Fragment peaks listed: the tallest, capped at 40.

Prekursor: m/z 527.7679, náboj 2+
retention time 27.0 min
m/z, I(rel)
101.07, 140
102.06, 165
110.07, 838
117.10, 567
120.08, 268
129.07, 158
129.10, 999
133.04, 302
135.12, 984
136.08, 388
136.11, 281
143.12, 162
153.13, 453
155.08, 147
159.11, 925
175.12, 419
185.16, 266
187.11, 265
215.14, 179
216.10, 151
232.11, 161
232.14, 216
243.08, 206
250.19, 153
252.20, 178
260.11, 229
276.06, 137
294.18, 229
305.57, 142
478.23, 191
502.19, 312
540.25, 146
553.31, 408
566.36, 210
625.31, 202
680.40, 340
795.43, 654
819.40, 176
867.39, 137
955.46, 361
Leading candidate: unidentified

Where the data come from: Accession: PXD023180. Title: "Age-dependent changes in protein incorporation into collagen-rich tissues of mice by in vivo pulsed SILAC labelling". The sample was obtained from Mus musculus. Sample conditions: treatment: pulsed SILAC heavy lysine diet. Enzymatic digestion was performed using trypsin. Fragmentation | HCD.